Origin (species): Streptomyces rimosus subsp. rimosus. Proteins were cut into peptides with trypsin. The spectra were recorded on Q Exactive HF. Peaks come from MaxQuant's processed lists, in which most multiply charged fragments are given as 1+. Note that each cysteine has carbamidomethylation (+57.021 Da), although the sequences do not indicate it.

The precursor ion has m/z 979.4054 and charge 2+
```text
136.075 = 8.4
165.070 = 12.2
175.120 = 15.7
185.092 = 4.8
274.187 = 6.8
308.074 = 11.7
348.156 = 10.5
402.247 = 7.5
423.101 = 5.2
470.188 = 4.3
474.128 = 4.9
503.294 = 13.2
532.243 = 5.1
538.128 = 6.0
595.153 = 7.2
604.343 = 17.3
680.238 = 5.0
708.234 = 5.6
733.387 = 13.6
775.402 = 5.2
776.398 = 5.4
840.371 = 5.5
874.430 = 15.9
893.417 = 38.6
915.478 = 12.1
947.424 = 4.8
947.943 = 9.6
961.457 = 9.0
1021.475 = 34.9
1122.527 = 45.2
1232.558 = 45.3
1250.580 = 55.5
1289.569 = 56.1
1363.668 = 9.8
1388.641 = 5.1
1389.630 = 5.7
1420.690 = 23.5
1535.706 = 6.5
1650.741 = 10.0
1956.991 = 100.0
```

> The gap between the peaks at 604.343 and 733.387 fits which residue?
Taking the difference yields 129.044, in agreement with glutamate (E), residue mass 129.043.

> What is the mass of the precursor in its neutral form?
With 1.00728 as the proton mass, (m/z − 1.00728) × 2 = 1956.796 Da.

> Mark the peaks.
m/z 175.120: y1
m/z 274.187: y2
m/z 308.074: b2
m/z 402.247: y3
m/z 423.101: b3
m/z 474.128: b4-CH4SO
m/z 503.294: y4
m/z 538.128: b4
m/z 595.153: b5
m/z 604.343: y5
m/z 680.238: a6
m/z 708.234: b6
m/z 733.387: y6
m/z 893.417: y7
m/z 1021.475: y8
m/z 1122.527: y9
m/z 1250.580: y10
m/z 1363.668: y11
m/z 1420.690: y12
m/z 1535.706: y13
m/z 1650.741: y14

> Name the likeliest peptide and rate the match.
* M(ox)CDDGLQTQCETTQVR (99%)

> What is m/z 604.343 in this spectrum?
m/z 604.343 is y5: the last 5 residues (TTQVR), charge 1+.

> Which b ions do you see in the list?
b2, b3, b4, b5 and b6.